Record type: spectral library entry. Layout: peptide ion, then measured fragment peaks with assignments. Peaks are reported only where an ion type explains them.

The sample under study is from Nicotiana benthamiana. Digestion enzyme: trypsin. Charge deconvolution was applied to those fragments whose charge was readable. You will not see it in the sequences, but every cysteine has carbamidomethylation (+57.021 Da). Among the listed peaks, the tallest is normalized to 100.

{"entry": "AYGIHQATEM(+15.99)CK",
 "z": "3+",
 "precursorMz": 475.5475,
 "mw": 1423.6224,
 "peak_list": {"102.0554": [1, "immonium E"], "110.0716": [27, "immonium H"], "129.1024": [8, "y1-H2O"], "130.0864": [3, "y1-NH3"], "133.0431": [2, "immonium C(cam)"], "136.0758": [100, "immonium Y"], "147.1128": [7, "y1"], "207.1128": [73, "a2"], "235.1077": [8, "b2"], "251.1503": [2, "internal IH"], "266.1246": [7, "internal HQ"], "292.1292": [1, "b3"], "307.1434": [6, "y2"], "308.1718": [15, "internal GIH"], "379.2093": [1, "internal IHQ"], "390.1806": [2, "y3-CH4SO"], "436.2301": [6, "internal GIHQ"], "454.1788": [6, "y3"], "471.2350": [2, "internal YGIH"], "583.2216": [3, "y4"], "620.2707": [4, "y5-CH4SO"], "684.2693": [8, "y5"], "691.3083": [9, "y6-CH4SO"], "755.3065": [18, "y6"], "819.3664": [6, "y7-CH4SO"], "865.3549": [3, "y7-H2O"], "866.3369": [8, "y7-NH3"], "883.3631": [13, "y7"], "956.4262": [8, "y8-CH4SO"], "1020.4236": [23, "y8"], "1126.5317": [9, "y10-CH4SO"], "1173.5044": [2, "y10-NH3"], "1190.5288": [18, "y10"], "1289.5958": [5, "y11-CH4SO"], "1353.5938": [5, "y11"]}}
Est. probability: 99%

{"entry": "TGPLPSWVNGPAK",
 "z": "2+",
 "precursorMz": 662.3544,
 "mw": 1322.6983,
 "peak_list": {"127.0868": [2, "internal GP-CO"], "129.1024": [6, "y1-H2O"], "130.0865": [2, "y1-NH3"], "147.1129": [5, "y1"], "155.0815": [5, "internal GP"], "159.0765": [3, "b2"], "159.0917": [2, "immonium W"], "183.1493": [26, "internal PL-CO"], "185.0922": [2, "internal PS"], "201.1235": [2, "y2-NH3"], "211.1441": [8, "internal PL"], "228.1343": [2, "a3"], "238.1187": [2, "b3-H2O"], "256.1293": [38, "b3"], "268.1656": [2, "internal GPL"], "315.2026": [2, "y3"], "341.2184": [23, "a4"], "351.2023": [2, "b4-H2O"], "369.2132": [7, "b4"], "372.2240": [8, "y4"], "470.2407": [2, "internal PSWV"], "486.2674": [6, "y5"], "585.3357": [3, "y6"], "771.4153": [4, "y7"], "858.4460": [6, "y8"], "937.4907": [2, "y9-H2O"], "938.4736": [6, "y9-NH3"], "955.4993": [100, "y9"], "1068.5834": [3, "y10"], "1165.6346": [3, "y11"]}}
Est. probability: 99%